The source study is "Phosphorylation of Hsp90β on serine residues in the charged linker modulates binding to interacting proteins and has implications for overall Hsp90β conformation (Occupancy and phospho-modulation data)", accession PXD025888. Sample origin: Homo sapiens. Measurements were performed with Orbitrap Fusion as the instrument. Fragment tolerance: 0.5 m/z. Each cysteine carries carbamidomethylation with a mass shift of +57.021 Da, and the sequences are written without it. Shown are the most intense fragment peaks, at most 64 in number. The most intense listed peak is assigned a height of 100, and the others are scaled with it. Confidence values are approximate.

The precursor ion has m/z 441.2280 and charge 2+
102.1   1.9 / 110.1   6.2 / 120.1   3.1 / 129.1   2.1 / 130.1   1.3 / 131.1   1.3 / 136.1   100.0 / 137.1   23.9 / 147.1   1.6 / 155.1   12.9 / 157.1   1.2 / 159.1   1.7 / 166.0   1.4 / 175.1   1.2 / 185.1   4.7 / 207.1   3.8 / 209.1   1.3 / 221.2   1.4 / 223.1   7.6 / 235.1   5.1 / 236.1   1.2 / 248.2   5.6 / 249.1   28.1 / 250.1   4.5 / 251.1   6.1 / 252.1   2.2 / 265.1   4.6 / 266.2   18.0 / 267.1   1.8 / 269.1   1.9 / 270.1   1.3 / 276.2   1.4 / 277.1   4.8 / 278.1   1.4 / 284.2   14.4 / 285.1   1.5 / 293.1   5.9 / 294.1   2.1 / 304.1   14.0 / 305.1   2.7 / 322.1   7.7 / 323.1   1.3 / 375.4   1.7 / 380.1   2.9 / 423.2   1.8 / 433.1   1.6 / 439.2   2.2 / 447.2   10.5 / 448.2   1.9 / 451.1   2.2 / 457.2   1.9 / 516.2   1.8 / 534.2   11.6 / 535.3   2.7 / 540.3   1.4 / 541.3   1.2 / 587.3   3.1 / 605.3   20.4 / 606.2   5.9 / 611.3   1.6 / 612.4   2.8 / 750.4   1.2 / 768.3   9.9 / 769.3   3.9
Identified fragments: 136.1 [imm. Y] | 155.1 [y1] | 249.1 [a2] | 266.2 [y2-H2O] | 277.1 [b2] | 284.2 [y2] | 447.2 [y3] | 448.2 [y3 13C] | 534.2 [y4] | 535.3 [y4 13C] | 587.3 [y5-H2O] | 605.3 [y5] | 606.2 [y5 13C] | 768.3 [y6] | 769.3 [y6 13C]
Best candidate: LYASYEK[Label:13C(6)15N(2)] (prob. 99%)
PTMs: a heavy SILAC label on K7
Molecular formula: C35[13C]6H60N6[15N]2O13
Calculated mass: 880.4422 Da
Mass error: -0.8 ppm
Explained intensity: 60%
Backbone bonds with an ion: 6 of 6
Protein: Ribonucleoside-diphosphate reductase large subunit (RRM1, P23921)
Position in protein: 370-376
Species: Homo sapiens
Residues the ladder does not order: none